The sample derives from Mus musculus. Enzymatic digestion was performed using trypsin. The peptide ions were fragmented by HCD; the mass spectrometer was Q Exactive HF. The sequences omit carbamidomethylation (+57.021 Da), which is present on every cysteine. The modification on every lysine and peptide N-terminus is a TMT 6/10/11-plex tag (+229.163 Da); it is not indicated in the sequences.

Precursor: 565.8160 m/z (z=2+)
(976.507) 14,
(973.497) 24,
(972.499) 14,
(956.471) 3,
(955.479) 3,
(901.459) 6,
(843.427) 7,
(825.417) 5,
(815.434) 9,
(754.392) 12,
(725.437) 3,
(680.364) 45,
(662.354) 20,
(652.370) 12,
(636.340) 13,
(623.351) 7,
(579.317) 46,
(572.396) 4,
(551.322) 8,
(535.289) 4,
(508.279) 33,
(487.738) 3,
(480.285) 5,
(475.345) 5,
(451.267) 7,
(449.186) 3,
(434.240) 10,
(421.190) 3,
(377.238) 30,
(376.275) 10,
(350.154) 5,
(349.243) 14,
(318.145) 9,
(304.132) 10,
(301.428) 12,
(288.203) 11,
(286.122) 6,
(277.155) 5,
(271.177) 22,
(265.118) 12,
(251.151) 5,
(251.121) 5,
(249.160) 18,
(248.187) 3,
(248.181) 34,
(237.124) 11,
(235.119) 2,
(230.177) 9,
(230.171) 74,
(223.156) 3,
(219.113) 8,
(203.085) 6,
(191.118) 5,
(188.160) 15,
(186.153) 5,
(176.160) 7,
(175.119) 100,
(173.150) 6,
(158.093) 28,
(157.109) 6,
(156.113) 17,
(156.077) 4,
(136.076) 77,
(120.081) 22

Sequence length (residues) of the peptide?
The peptide is 7 residues long.

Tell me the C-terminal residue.
Arginine (R)

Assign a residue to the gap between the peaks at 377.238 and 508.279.
A difference of 131.041 is observed; it matches methionine (M), residue mass 131.040.

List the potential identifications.
FMATYLR (0.99)

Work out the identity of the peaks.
{"y1": 175.119, "y2": 288.203, "y3": 451.267, "y5": 623.351, "y6": 754.392, "b1": 377.238, "b2": 508.279, "b3": 579.317, "b4": 680.364, "b5": 843.427, "y1-H2O": 157.109, "y1-NH3": 158.093, "y2-NH3": 271.177, "y3-NH3": 434.240, "y4-NH3": 535.289, "b4-H2O": 662.354, "b5-H2O": 825.417, "a1": 349.243, "a2": 480.285, "a3": 551.322, "a4": 652.370, "a5": 815.434, "MA internal": 203.085, "TY-CO internal": 237.124, "YL-CO internal": 249.160, "TY internal": 265.118, "YL internal": 277.155, "MAT-H2O internal": 286.122, "MAT internal": 304.132, "immonium F": 120.081, "immonium Y": 136.076, "intact tag": 230.171}

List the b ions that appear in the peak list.
b1, b2, b3, b4 and b5.

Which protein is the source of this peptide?
Protein kinase C epsilon type (Prkce, P16054), residues 172 to 178; the same sequence is also encoded elsewhere (other genes: 1).